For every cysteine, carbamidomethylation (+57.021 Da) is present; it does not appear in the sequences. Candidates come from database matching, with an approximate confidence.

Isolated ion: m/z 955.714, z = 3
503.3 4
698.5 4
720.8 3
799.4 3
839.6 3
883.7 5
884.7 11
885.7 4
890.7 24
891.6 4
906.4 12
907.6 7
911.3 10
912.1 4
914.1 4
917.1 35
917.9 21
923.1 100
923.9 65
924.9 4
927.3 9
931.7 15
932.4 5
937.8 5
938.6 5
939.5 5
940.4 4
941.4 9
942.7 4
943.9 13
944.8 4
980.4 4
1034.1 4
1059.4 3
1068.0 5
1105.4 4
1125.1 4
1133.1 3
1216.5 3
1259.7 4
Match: APLSFTNPLHSDDSDS(+79.97)DGGS(+79.97)SDGAVTR (speculative, 10%); else APLSFTNPLHSDDSDS(+79.97)DGGSS(+79.97)DGAVTR (speculative, 10%); else APLSFTNPLHS(+79.97)DDS(+79.97)DSDGGSSDGAVTR (speculative, 10%); else APLSFTNPLHSDDS(+79.97)DS(+79.97)DGGSSDGAVTR (speculative, 5%)
The peaks do not settle the modification site.
Measured neutral mass: 2864.120 Da
Identified fragments, taking the likeliest candidate:
503.3	y5
1068.0	y20 2+
941.4	b9
698.5	b13 2+
799.4	b15 2+
911.3	y9-H2O
914.1	y18-H3PO4 2+
1133.1	b22-H3PO4 2+
923.1	precursor-H3PO4 3+
912.1	y9-H2O M+1

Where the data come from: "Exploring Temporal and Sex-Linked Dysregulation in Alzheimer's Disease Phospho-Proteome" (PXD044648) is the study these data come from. Sample source (organism): Mus musculus. Conditions of this sample: material: hippocampus; time: 9 months of age; extract: TiO2-enriched phosphopeptides. Protease used: trypsin. Tandem mass spectra were obtained on LTQ Orbitrap Elite by means of CID fragmentation. Low-resolution MS/MS; allow 0.5 m/z on fragment masses.